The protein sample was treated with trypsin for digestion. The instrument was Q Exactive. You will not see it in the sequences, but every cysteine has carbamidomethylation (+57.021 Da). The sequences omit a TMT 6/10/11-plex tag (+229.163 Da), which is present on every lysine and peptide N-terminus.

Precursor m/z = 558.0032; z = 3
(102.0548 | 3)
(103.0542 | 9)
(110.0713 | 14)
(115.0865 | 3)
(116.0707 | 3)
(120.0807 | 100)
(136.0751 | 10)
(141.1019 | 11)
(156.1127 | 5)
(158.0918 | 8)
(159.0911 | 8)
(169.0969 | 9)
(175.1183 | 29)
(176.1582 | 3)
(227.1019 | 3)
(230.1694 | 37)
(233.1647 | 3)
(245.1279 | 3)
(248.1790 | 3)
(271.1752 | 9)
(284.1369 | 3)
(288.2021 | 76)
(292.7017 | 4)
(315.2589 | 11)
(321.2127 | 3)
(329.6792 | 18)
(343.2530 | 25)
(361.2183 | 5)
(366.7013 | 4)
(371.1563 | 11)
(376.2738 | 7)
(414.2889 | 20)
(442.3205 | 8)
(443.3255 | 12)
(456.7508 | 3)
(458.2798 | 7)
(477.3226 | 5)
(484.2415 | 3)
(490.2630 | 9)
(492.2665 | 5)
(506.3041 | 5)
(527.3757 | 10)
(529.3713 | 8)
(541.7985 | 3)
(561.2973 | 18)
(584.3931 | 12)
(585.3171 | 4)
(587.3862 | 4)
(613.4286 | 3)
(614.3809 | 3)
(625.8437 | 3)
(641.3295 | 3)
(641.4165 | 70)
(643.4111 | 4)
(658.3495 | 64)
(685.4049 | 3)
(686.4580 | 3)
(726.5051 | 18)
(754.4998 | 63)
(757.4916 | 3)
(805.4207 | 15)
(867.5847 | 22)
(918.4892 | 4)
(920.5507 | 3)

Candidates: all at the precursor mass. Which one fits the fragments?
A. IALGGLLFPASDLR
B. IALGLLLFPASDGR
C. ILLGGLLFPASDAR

A fits best.

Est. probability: 99%
Assignments: 175.1183 y1, 288.2021 y2, 490.2630 y4, 561.2973 y5, 658.3495 y6, 329.6792 y6²⁺, 805.4207 y7, 343.2530 b1, 414.2889 b2, 527.3757 b3, 584.3931 b4, 641.4165 b5, 754.4998 b6, 867.5847 b7, 158.0918 y1-NH3, 271.1752 y2-NH3, 641.3295 y6-NH3, 315.2589 a1, 726.5051 a6, 141.1019 int PA-CO, 169.0969 int PA, 245.1279 int FP, 371.1563 int PASD, 484.2415 int PASDL, 120.0807 immonium F, 230.1694 whole tag